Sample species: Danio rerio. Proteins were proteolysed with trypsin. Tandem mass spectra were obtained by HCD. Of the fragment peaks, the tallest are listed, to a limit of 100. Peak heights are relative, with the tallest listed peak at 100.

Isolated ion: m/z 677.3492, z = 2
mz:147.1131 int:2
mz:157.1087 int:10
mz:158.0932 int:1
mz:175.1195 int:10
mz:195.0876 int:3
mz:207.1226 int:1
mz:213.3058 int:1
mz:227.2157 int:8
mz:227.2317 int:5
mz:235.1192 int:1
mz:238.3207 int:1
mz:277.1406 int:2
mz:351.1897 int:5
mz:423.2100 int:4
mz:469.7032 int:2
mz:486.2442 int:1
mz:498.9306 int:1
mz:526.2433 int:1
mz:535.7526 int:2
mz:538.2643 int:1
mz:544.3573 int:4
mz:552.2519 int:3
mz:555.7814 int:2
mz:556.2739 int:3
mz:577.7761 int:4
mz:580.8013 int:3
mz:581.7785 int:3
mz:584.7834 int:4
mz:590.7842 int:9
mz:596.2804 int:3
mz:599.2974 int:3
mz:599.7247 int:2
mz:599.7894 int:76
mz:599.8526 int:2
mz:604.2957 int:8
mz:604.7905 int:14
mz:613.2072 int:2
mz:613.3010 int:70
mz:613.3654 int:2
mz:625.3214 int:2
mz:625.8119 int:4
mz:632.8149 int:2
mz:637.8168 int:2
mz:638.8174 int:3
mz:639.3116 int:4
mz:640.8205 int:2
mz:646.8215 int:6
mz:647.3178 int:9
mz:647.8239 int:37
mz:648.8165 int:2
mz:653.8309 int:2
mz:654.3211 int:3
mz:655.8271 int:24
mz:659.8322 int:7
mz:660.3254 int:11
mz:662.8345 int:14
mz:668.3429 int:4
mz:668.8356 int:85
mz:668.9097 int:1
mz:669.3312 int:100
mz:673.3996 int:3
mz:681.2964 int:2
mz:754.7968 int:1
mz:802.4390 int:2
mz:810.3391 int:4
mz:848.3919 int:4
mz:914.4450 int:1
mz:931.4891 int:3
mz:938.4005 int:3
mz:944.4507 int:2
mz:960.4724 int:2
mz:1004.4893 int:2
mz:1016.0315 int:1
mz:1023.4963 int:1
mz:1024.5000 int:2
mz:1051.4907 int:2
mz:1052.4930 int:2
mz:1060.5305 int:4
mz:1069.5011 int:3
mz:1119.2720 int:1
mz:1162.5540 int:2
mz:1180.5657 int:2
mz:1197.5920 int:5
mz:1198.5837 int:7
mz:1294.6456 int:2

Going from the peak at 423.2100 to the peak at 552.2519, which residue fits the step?
That is a gap of 129.0419, so it matches glutamate (E) (residue mass 129.0426).

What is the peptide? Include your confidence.
RHEEEEQLRK
Certainty: confident, 99%

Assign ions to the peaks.
m/z 669.3312: precursor-NH3(2+) iso1
m/z 668.8356: precursor-NH3(2+)
m/z 590.7842: y9-NH3(2+)
m/z 604.2957: b9(2+)
m/z 1197.5920: y9
m/z 668.3429: precursor-H2O(2+)
m/z 810.3391: b6
m/z 1060.5305: y8
m/z 544.3573: y4
m/z 423.2100: b3
m/z 938.4005: b7
m/z 552.2519: b4
m/z 599.2974: y9(2+)
m/z 931.4891: y7
m/z 673.3996: y5
m/z 802.4390: y6
m/z 1180.5657: y9-NH3
m/z 469.7032: b7(2+)
m/z 681.2964: b5
m/z 147.1131: y1
m/z 1052.4930: b8 iso1
m/z 1051.4907: b8
m/z 277.1406: b2-NH3
m/z 526.2433: b8(2+)

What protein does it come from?
Unconventional myosin-VI (myo6b, A0A8M1N1X8), residues 941 to 950.

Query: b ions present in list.
b3, b4, b5, b6, b7, b8 and b9.